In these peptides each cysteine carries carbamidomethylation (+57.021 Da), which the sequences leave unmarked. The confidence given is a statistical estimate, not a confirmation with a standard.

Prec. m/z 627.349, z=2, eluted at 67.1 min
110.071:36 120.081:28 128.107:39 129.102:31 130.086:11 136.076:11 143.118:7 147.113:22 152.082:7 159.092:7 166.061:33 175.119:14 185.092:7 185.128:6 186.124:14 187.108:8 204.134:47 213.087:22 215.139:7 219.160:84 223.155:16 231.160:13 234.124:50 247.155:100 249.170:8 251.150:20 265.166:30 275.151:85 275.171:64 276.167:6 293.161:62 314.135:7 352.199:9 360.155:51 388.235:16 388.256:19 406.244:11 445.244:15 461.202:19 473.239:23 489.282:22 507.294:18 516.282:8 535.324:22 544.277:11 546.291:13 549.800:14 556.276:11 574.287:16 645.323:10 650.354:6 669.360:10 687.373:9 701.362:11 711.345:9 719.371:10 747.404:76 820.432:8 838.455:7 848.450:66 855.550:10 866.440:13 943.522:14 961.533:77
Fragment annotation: 147.113 [y(1)]; 204.134 [y(2)]; 275.171 [y(3)]; 388.256 [y(4)]; 535.324 [y(5)]; 650.354 [y(6)]; 747.404 [y(7)]; 848.450 [y(8)]; 961.533 [y(9)]; 549.800 [y(10)++]; 293.161 [b(2)]; 406.244 [b(3)]; 507.294 [b(4)]; 719.371 [b(6)]; 866.440 [b(7)]; 129.102 [y(1)-H2O]; 130.086 [y(1)-NH3]; 186.124 [y(2)-H2O]; 187.108 [y(2)-NH3]; 943.522 [y(9)-H2O]; 275.151 [b(2)-H2O]; 388.235 [b(3)-H2O]; 489.282 [b(4)-H2O]; 701.362 [b(6)-H2O]; 128.107 [a(1)]; 265.166 [a(2)]; 185.092 [internal-PD-CO]; 185.128 [internal-IA]; 213.087 [internal-PD]; 215.139 [internal-LT]; 223.155 [internal-HL-CO]; 251.150 [internal-HL]; 314.135 [internal-TPD]; 352.199 [internal-HLT]; 360.155 [internal-PDF]; 461.202 [internal-TPDF]; 473.239 [internal-PDFI]; 544.277 [internal-PDFIA]; 110.071 [immonium H]; 120.081 [immonium F]
What it could be:
1. [+42.0106]-IHLTPDFIAGK 99%
Modifications: acetylation on the N-terminus; Formula: C59H92N14O16; Share of listed intensity explained: 70%; Backbone bonds with an ion: 10 of 10; Protein: Calcium-activated chloride channel regulator 1 (CLCA1, A8K7I4); Location: 132-142; Observed mass: 1252.683 Da

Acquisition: The analysed material came from Homo sapiens. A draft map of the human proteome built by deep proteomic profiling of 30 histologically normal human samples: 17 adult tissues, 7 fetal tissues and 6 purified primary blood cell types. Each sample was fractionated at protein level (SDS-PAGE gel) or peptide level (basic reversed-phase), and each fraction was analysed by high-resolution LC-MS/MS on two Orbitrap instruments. The sample: clinical group: histologically normal; time: adult; material: rectum; extract: SDS-PAGE gel protein fractionation; method: gel fractionation, LTQ Orbitrap Elite; fraction: 13. Digestion: trypsin. Frag. method: HCD.